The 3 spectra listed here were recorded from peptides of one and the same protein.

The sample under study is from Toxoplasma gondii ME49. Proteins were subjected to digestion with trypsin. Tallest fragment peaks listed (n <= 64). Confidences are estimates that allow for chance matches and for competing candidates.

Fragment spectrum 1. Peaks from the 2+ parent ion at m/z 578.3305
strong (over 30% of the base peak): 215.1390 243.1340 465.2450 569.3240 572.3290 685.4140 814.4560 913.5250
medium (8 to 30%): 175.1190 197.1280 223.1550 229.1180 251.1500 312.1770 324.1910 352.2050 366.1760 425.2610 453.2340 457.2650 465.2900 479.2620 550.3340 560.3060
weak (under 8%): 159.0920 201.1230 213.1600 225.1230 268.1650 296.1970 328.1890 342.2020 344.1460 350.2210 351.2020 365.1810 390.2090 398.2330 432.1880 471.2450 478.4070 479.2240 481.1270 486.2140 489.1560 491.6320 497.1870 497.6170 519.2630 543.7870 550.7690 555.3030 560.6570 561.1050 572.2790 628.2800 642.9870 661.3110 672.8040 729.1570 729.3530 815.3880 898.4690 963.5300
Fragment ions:
175.1190,y(1)
201.1230,int(VE-28)
213.1600,int(LV)
215.1390,a(2)
223.1550,int(LH-28)
225.1230,b(2)-18
229.1180,int(VE)
243.1340,b(2)
251.1500,int(LH)
312.1770,y(2)
324.1910,b(3)-18
342.2020,b(3)
425.2610,y(3)
453.2340,b(4)-18
457.2650,y(7)^2
471.2450,b(4)
555.3030,y(4)-17
569.3240,prec-18^2
572.3290,y(4)
685.4140,y(5)
814.4560,y(6)
913.5250,y(7)
963.5300,b(8)-18
First choice: ELVELFLHR (99%)

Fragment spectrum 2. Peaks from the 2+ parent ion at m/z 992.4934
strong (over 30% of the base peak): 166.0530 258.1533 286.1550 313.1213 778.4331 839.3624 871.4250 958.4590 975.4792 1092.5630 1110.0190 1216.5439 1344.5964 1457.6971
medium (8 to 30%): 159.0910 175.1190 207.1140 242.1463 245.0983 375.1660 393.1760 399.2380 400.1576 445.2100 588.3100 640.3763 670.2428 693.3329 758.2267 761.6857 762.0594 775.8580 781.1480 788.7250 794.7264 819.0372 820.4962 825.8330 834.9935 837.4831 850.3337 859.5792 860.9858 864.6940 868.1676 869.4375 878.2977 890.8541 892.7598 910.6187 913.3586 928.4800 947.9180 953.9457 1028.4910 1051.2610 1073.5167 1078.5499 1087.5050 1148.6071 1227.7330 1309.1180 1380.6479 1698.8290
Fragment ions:
159.0910,immonium W
175.1190,y(1)
286.1550,b(2)
399.2380,b(3)
588.3100,y(6)
640.3763,b(5)
871.4250,y(9)
958.4590,y(10)
1087.5050,y(11)
1216.5439,y(12)
1344.5964,y(13)
1457.6971,y(14)
1698.8290,y(16)
First choice: WVLQLQEESPGESGATPR (99%)

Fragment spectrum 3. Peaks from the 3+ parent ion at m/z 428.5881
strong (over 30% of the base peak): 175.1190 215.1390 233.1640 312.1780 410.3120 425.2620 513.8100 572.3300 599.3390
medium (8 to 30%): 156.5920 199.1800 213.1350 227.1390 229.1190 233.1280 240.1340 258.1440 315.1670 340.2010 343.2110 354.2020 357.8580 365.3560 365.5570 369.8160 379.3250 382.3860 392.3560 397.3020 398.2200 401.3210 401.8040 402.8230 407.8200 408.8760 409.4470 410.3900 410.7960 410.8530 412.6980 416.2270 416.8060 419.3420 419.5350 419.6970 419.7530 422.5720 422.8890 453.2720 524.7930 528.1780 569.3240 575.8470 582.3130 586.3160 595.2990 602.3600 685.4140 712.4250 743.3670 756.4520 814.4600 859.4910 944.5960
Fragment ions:
156.5920,y(2)^2
175.1190,y(1)
213.1350,y(3)^2
227.1390,b(4)-17^2
229.1190,int(VE)
240.1340,b(2)-18
258.1440,b(2)
312.1780,y(2)
343.2110,y(5)^2
354.2020,b(3)-17
398.2200,int(FLH)
425.2620,y(3)
453.2720,b(4)-17
513.8100,y(8)^2
569.3240,y(9)-18^2
572.3300,y(4)
582.3130,b(5)-17
599.3390,b(5)
685.4140,y(5)
712.4250,b(6)
814.4600,y(6)
859.4910,b(7)
First choice: KELVELFLHR (99%)

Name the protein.
GCF C-terminal domain-containing protein (TGME49_300330, S8G1K1).

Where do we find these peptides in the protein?
KELVELFLHR (1121-1130), ELVELFLHR (1122-1130), WVLQLQEESPGESGATPR (1190-1207).

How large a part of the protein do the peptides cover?
28 of 1262 residues; coverage 2%.